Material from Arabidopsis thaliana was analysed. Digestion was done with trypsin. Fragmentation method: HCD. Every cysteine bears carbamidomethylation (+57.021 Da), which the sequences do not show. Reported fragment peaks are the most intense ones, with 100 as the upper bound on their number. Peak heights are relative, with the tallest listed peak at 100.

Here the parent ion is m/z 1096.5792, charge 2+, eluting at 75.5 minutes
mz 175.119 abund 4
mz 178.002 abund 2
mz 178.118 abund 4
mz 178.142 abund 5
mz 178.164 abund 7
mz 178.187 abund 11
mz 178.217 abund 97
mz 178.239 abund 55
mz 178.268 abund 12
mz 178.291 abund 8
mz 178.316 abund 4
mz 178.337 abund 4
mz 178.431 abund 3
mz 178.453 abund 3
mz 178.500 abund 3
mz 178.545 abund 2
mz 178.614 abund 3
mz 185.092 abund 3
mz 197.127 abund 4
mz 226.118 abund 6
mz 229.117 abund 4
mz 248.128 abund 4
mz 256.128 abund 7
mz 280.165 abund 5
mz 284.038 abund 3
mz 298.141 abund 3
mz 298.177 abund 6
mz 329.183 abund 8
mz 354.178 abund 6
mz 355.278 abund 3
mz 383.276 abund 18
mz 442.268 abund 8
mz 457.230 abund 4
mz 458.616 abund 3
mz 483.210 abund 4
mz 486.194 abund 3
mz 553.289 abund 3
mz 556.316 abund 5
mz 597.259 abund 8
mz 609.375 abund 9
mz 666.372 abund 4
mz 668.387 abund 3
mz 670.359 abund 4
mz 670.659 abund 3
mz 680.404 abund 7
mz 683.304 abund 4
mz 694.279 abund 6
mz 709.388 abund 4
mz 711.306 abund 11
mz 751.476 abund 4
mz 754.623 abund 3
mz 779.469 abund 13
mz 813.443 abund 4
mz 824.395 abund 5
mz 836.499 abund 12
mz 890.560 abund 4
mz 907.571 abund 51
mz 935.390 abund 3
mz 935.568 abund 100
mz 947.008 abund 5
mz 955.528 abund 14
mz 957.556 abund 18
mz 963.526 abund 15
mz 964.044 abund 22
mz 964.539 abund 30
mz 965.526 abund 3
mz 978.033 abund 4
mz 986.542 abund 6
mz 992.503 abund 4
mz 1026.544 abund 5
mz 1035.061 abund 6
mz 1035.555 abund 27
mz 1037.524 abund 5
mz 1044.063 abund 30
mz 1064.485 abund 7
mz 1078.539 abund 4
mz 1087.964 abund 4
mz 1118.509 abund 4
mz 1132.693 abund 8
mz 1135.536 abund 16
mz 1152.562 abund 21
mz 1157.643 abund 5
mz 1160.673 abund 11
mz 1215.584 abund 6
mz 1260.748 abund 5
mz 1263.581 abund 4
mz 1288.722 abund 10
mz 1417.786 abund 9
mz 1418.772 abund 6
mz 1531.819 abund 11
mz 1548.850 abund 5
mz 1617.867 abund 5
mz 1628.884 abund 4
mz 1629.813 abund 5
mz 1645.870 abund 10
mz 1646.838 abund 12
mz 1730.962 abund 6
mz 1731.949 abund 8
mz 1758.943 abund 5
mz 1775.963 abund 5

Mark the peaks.
383.276	b3
609.375	b5
680.404	b6
779.469	b7
836.499	b8
935.568	b9
1160.673	b11
1288.722	b12
1417.786	b13
709.388	b13^2+
1531.819	b14
1645.870	b15
1758.943	b16
355.278	a3
751.476	a7
907.571	a9
1617.867	a15
298.141	internal PEA
354.178	internal PQQ
486.194	internal QENN
597.259	internal PQQEN
711.306	internal PQQENN

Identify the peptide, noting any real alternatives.
RIIPEAVGVPQQENNIMING
How sure: firm